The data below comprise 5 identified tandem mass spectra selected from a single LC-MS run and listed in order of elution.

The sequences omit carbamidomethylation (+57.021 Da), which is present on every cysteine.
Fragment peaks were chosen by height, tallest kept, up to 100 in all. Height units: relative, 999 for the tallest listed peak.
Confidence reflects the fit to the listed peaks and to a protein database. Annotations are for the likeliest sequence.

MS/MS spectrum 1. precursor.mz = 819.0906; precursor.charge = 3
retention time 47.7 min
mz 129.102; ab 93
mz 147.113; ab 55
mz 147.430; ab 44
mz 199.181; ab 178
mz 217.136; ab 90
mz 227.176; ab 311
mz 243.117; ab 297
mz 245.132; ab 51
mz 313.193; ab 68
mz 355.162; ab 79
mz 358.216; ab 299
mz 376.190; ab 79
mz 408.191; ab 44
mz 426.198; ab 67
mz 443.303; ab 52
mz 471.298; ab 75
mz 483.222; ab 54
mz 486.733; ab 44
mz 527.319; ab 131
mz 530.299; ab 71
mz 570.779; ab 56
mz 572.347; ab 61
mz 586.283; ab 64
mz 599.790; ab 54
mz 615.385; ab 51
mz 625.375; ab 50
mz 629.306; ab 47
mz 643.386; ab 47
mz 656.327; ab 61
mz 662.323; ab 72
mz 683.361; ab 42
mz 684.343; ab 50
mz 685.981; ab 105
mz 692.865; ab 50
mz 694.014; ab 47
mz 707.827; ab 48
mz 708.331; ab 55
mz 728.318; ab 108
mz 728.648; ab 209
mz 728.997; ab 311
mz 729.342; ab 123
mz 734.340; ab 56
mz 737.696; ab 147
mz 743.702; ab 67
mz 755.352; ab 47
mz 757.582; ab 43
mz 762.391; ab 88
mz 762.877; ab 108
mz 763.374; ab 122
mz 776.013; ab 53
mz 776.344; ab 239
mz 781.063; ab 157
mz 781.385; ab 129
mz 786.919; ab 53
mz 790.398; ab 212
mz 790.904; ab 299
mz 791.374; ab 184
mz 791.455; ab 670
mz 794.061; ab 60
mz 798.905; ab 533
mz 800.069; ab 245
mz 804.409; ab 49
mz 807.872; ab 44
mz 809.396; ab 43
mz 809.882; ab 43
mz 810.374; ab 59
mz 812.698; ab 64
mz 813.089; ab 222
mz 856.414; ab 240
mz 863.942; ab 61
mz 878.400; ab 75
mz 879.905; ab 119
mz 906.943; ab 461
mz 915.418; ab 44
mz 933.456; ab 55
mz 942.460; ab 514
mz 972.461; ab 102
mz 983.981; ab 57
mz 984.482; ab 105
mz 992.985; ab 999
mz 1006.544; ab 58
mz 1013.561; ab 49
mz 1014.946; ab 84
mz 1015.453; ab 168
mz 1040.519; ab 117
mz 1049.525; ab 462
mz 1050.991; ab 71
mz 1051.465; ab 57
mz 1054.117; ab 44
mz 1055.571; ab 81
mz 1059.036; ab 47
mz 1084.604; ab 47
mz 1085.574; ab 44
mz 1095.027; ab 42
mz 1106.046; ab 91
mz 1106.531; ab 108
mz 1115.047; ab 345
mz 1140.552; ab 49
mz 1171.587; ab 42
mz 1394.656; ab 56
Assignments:
mz,ion
1085.574,y9
692.865,y12(2+) +EGI
798.905,y14(2+) +PD
856.414,y15(2+) +D
906.943,y16(2+) +T
942.460,y17(2+) +A
992.985,y18(2+) +T
1049.525,y19(2+) +L
1115.047,y20(2+) +M
743.702,y20(3+)
1171.587,y21(2+) +L
227.176,b2 +LL
358.216,b3 +M
471.298,b4 +L
572.347,b5 +T
643.386,b6 +A
790.398,y14-NH3(2+)
933.456,y17-H2O(2+)
983.981,y18-H2O(2+)
1040.519,y19-H2O(2+)
1106.046,y20-H2O(2+)
1106.531,y20-NH3(2+)
625.375,b6-H2O
1059.036,b20-NH3(2+)
199.181,a2
443.303,a4
615.385,a6
813.089,precursor-H2O(3+)
217.136,internal LM-CO
245.132,internal LM
790.904,y14-NH3(2+)+i
984.482,y18-H2O(2+)+i
Proposed peptide: LLMLTATDPDEGINGKLTYSFR, probability 0.90
Order not fixed by the main ion series: P9-D10, E11-I13, N14-R22

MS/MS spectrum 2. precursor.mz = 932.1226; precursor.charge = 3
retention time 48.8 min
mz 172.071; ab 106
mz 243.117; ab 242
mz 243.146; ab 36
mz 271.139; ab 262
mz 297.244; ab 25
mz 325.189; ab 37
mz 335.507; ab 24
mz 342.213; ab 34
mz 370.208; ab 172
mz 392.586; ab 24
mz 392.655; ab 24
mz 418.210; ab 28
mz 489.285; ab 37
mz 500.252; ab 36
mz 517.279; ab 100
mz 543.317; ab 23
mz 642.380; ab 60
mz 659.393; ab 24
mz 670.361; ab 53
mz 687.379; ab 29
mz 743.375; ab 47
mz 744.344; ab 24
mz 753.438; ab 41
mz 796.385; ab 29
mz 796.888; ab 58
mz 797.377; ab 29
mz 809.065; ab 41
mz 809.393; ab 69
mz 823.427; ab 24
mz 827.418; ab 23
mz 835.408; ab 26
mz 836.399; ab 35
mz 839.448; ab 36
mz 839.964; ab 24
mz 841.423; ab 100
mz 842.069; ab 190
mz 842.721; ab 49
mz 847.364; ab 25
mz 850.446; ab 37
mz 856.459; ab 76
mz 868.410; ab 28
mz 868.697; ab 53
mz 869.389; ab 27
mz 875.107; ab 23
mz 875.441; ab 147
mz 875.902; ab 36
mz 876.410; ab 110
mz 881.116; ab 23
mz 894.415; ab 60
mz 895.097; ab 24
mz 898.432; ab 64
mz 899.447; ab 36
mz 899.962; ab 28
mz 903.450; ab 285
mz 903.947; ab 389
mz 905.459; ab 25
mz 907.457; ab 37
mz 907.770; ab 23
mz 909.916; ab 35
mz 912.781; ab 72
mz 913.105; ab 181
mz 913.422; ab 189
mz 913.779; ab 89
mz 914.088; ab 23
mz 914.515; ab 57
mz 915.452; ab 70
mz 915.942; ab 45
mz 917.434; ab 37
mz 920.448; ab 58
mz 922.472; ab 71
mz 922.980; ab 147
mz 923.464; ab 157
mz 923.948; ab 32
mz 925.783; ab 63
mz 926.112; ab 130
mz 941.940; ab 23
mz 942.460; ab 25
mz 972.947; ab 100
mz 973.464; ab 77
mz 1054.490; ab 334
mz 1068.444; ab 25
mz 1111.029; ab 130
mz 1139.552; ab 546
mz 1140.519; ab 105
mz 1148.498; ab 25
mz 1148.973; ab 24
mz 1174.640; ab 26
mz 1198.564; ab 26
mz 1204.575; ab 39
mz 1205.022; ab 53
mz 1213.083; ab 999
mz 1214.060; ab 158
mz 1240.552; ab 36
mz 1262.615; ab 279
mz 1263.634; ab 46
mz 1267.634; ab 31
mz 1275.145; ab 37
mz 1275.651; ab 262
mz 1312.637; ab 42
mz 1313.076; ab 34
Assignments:
mz,ion
915.452,y14(2+)
972.947,y15(2+) +D
1054.490,y16(2+) +Y
1111.029,y17(2+) +L
1139.552,y18(2+) +G
1213.083,y19(2+) +F
1262.615,y20(2+) +V
172.071,b2 +GN
271.139,b3 +V
370.208,b4 +V
517.279,b5 +F
687.379,b7 +GL
850.446,b8 +Y
1267.634,y10-NH3
1204.575,y19-NH3(2+)
500.252,b5-NH3
670.361,b7-NH3
868.410,b15-NH3(2+)
243.146,a3
342.213,a4
489.285,a5
926.112,precursor-H2O(3+)
Proposed peptide: GNVVFGLYDCQTRQNELLYTFEK, probability 0.90
Order not fixed by the main ion series: G1-N2, C10-K23

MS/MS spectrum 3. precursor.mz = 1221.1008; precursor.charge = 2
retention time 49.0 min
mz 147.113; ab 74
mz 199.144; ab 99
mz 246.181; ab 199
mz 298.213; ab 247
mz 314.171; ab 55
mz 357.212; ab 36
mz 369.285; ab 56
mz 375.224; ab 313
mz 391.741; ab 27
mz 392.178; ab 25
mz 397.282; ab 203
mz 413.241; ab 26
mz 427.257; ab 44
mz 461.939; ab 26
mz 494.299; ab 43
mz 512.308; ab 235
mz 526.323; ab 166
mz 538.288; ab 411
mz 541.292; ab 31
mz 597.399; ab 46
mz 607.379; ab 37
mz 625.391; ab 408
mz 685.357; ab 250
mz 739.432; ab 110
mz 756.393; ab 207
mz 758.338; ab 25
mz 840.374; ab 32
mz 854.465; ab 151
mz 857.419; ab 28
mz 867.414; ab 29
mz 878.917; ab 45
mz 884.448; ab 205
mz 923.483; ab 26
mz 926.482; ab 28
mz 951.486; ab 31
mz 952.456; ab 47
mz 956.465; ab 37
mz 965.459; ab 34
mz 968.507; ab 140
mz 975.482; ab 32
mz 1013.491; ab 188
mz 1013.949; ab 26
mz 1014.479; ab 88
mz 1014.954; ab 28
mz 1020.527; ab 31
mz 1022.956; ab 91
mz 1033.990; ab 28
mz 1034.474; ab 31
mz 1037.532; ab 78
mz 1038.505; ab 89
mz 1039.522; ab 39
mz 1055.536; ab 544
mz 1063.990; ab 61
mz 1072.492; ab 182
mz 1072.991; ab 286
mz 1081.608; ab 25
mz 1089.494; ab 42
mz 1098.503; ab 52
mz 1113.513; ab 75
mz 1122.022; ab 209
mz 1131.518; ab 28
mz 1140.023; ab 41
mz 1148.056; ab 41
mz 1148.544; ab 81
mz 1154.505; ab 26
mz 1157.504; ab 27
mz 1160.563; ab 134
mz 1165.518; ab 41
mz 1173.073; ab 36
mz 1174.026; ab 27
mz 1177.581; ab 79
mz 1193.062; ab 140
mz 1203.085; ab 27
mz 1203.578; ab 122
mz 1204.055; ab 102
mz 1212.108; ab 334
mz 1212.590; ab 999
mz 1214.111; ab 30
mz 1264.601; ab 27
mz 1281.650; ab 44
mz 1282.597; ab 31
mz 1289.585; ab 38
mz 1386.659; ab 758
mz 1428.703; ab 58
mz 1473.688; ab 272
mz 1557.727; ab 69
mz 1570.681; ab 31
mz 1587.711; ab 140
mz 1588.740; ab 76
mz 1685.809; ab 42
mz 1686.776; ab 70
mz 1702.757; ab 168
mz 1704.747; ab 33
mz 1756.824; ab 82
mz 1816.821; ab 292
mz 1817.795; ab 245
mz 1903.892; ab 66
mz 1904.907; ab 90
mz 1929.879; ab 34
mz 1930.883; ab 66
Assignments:
mz,ion
147.113,y1 +K
246.181,y2 +V
375.224,y3 +E
538.288,y4 +Y
685.357,y5 +F
756.393,y6 +A
884.448,y7 +Q
1013.491,y8 +E
1160.563,y9 +F
1289.585,y10 +E
1386.659,y11 +P
1473.688,y12 +S
1587.711,y13 +N
1702.757,y14 +D
1816.821,y15 +N
1929.879,y16 +I
965.459,y16(2+)
1022.956,y17(2+) +D
1072.492,y18(2+) +V
1122.022,y19(2+) +V
199.144,b2 +VV
298.213,b3 +V
397.282,b4 +V
512.308,b5 +D
625.391,b6 +I
739.432,b7 +N
854.465,b8 +D
968.507,b9 +N
1055.536,b10 +S
1281.650,b12 +PE
1428.703,b13 +F
1557.727,b14 +E
1685.809,b15 +Q
1756.824,b16 +A
1903.892,b17 +F
357.212,y3-H2O
867.414,y7-NH3
1570.681,y13-NH3
1013.949,y17-H2O(2+)
1063.990,y18-NH3(2+)
1113.513,y19-NH3(2+)
494.299,b5-H2O
607.379,b6-H2O
951.486,b9-NH3
1037.532,b10-H2O
1038.505,b10-NH3
1264.601,b12-NH3
369.285,a4
597.399,a6
1212.108,precursor-H2O(2+)
1212.590,precursor-NH3(2+)
314.171,internal VVD
392.178,internal YEV
413.241,internal VVVD
427.257,internal VVDI
1072.991,y18(2+)+i
1904.907,b17+i
1930.883,y16+i
Proposed peptide: VVVVDINDNSPEFEQAFYEVK, probability 0.99
Order not fixed by the main ion series: none

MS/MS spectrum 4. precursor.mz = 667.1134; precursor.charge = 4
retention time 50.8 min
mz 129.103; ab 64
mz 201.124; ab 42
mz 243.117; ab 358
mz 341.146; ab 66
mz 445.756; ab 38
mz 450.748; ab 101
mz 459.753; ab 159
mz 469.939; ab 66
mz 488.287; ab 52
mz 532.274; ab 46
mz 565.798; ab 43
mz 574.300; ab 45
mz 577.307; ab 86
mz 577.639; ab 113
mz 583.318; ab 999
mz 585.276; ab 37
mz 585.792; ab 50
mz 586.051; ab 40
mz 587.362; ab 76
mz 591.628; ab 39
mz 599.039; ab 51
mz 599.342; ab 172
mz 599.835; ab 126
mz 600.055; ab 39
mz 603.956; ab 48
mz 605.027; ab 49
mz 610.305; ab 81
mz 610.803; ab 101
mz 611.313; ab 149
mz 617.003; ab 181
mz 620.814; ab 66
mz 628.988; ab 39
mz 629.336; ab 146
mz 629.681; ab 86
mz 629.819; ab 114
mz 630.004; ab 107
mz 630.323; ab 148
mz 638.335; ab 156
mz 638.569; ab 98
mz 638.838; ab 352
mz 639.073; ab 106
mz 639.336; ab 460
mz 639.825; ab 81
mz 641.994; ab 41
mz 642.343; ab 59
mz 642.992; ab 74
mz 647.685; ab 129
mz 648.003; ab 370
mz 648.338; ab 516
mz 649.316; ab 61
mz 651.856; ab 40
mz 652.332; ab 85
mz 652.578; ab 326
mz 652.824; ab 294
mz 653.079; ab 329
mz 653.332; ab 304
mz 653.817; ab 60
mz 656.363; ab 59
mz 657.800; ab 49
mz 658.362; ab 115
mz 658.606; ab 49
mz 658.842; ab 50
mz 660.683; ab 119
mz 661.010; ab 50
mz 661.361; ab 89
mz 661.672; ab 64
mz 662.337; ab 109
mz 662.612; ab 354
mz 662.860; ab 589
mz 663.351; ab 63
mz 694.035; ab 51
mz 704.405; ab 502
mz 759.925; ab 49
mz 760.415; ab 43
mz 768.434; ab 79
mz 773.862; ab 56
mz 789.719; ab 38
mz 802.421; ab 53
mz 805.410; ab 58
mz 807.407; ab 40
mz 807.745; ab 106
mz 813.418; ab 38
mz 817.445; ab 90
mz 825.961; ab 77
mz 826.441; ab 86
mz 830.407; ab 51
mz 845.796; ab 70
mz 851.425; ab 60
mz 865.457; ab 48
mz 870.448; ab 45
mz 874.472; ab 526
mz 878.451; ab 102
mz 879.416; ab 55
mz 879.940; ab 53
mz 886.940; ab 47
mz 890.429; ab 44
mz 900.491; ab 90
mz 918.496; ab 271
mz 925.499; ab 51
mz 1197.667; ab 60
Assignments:
mz,ion
1197.667,y10
599.342,y10(2+)
704.405,y12(2+) +PI
469.939,y12(3+)
768.434,y13(2+) +Q
825.961,y14(2+) +D
874.472,y15(2+) +P
583.318,y15(3+)
617.003,y16(3+) +T
587.362,b5
817.445,b7 +TE
918.496,b8 +T
459.753,b8(2+)
565.798,b10(2+) +PD
629.819,b11(2+) +Q
129.103,y1-H2O
759.925,y13-NH3(2+)
865.457,y15-H2O(2+)
900.491,b8-H2O
450.748,b8-H2O(2+)
620.814,b11-H2O(2+)
662.612,precursor-H2O(4+)
662.860,precursor-NH3(4+)
341.146,internal PDQ
648.338,internal PDQPIP
630.323,b11(2+)+i
Proposed peptide: MTKLITETPDQPIPFLIDHLQSK, probability 0.90
Order not fixed by the main ion series: M1-I5, T6-E7, P12-I13, P14-K23

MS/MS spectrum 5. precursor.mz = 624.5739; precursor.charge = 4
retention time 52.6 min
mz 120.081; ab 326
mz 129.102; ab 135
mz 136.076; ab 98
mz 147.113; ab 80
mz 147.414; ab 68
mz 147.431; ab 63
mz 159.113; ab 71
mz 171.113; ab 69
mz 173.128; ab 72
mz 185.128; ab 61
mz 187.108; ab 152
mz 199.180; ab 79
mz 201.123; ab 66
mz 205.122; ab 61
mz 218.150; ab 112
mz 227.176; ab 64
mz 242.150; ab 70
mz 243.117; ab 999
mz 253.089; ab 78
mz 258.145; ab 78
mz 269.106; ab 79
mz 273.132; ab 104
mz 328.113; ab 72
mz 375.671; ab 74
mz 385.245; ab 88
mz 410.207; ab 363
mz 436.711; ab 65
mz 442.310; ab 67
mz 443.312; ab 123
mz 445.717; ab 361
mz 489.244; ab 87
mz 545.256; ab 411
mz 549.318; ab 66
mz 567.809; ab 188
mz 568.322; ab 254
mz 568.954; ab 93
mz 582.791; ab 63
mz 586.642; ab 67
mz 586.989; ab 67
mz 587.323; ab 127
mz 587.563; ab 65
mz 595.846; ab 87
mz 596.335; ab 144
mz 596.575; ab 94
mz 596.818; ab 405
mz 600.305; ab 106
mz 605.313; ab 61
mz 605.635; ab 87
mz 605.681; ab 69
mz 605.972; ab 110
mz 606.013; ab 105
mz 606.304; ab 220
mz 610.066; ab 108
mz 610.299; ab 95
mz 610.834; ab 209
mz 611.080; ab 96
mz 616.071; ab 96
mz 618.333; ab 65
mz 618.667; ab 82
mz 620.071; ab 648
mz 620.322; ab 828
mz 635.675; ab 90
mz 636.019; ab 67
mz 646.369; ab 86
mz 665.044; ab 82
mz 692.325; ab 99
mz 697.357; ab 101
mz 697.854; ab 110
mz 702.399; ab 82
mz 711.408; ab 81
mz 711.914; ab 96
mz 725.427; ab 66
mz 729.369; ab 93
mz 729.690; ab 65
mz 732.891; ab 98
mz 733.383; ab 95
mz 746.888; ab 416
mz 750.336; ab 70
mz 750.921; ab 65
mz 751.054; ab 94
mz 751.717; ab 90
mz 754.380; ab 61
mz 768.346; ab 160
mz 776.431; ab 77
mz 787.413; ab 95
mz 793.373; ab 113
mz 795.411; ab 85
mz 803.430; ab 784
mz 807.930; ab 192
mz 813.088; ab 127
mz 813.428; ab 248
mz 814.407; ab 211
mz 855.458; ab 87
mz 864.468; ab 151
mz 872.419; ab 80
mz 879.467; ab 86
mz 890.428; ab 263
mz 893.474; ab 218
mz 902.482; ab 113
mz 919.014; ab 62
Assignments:
mz,ion
147.113,y1 +K
218.150,y2 +A
545.256,y5 +PDD
273.132,y5(2+)
692.325,y6 +F
793.373,y7 +T
890.428,y8 +P
445.717,y8(2+)
807.930,y15(2+)
864.468,y16(2+) +L
269.106,b2 +MH
768.346,b7
697.357,b13(2+)
746.888,b14(2+) +V
803.430,b15(2+) +L
902.482,b17(2+) +PT
129.102,y1-H2O
201.123,y2-NH3
872.419,y8-H2O
436.711,y8-H2O(2+)
855.458,y16-H2O(2+)
750.336,b7-H2O
375.671,b7-H2O(2+)
893.474,b17-H2O(2+)
620.071,precursor-H2O(4+)
620.322,precursor-NH3(4+)
185.128,internal AL
328.113,internal PDD
120.081,imm. F
697.854,b13(2+)+i
Proposed peptide: MHNLNSALDALRGVLPTFPDDAK, probability 0.99
Order not fixed by the main ion series: M1-H2, N3-A7, D9-G13, P19-D21

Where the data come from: Recorded for this sample: run type: standard. Dissociation method: HCD. Origin: chemical peptide synthesis.